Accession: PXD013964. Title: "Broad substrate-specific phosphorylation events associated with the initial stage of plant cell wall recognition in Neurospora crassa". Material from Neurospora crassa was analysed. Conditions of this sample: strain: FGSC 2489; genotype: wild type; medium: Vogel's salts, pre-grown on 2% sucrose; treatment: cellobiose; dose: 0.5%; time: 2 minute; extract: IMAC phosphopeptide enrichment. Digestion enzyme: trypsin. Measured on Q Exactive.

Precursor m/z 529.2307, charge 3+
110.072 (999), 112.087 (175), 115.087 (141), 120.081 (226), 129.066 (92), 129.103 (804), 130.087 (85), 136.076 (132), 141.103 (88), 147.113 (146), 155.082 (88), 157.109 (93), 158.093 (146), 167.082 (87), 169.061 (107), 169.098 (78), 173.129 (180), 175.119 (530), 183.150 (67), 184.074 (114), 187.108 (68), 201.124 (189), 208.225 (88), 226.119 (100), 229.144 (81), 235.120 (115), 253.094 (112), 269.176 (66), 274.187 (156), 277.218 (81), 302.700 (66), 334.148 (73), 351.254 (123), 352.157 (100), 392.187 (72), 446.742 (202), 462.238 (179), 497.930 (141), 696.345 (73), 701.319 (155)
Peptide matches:
- GQHDVLHNS[+79.9663]DEVR (highly likely)
Modifications: phosphorylation on S9; Calculated monoisotopic mass: 1584.6682 Da; Share of listed intensity explained: 36%; Source protein: MFS alpha-glucoside transporter (NCU08858, Q7S7L9); Precursor neutral mass: 1584.670 Da
Fragment annotation:
imm(H)	110.07
imm(R-NH3)	112.09
y1-H2O	157.11
a2	158.09
b2-NH3	169.06
y1	175.12
y2	274.19
y6-H3PO4	701.32